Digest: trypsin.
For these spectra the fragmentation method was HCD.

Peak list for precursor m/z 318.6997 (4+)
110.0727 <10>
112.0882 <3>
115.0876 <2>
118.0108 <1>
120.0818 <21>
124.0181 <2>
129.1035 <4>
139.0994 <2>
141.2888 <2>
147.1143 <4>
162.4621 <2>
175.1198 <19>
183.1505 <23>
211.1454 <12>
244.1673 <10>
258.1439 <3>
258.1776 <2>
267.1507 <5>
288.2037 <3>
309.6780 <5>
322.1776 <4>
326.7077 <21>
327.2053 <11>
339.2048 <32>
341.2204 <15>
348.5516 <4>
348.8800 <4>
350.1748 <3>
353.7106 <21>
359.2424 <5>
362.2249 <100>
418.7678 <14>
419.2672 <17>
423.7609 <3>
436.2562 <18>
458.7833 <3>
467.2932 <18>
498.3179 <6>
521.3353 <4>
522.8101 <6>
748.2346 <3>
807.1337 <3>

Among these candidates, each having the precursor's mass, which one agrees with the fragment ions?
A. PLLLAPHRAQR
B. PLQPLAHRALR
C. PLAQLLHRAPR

B fits best.

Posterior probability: 0.99
Interpreted peaks: {"y1": 175.1198, "y2": 288.2037, "y3": 359.2424, "y4(2+)": 258.1776, "y5(2+)": 326.7077, "y6(2+)": 362.2249, "y7(2+)": 418.7678, "y8(2+)": 467.2932, "b2": 211.1454, "b3": 339.2048, "b4": 436.2562, "y4-17": 498.3179, "y6-17(2+)": 353.7106, "y8-17(2+)": 458.7833, "y9-17(2+)": 522.8101, "b3-17": 322.1776, "a2": 183.1505, "imm H": 110.0727, "imm R-17": 112.0882}